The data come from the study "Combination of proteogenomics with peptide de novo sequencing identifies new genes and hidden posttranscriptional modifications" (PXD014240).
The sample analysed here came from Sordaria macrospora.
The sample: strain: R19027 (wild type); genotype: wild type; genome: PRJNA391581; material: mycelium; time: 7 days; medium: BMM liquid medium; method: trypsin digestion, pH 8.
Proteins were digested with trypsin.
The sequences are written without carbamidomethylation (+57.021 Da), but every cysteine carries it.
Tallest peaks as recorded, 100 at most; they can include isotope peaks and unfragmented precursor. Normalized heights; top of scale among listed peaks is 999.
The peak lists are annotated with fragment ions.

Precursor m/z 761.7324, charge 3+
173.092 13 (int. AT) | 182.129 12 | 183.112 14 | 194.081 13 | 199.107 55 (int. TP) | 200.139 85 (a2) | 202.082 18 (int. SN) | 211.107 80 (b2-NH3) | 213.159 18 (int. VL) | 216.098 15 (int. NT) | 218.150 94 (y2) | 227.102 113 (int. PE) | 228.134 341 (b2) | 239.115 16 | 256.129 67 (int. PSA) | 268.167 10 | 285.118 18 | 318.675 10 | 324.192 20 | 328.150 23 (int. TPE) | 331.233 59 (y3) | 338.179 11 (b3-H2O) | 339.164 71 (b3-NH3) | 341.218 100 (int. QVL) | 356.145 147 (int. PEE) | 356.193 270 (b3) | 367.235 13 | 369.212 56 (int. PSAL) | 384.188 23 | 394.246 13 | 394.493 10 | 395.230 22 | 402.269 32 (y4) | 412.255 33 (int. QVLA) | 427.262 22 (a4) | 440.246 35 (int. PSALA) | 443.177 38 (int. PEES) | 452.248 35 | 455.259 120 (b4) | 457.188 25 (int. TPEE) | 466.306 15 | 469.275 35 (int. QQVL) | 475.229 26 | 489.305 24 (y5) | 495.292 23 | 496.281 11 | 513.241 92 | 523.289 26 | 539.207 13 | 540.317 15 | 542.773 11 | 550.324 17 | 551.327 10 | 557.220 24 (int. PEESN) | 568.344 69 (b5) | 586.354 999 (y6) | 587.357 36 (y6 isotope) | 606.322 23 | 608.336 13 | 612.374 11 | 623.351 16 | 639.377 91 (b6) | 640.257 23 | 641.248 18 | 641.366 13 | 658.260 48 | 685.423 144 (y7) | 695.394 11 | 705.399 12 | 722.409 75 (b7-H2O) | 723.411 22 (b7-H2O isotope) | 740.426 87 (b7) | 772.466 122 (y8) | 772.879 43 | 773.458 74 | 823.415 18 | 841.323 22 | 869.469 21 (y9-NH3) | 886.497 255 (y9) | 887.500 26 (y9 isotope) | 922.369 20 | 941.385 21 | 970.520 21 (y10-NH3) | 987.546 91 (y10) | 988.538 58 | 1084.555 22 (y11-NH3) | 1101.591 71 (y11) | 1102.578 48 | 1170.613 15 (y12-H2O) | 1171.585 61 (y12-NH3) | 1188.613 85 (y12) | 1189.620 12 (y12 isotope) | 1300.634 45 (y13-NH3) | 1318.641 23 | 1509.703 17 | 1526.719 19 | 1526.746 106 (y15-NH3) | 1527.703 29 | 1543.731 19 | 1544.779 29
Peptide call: VQQVLATPEESNTNSVPSALAK
How sure: 99%
Elemental formula: C97H163N27O36
Bonds covered: 17 of 21
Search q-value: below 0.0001
Protein: Glutathione synthetase (SMACR_05364, A0A8S8ZJJ5)
Position in protein: 337-358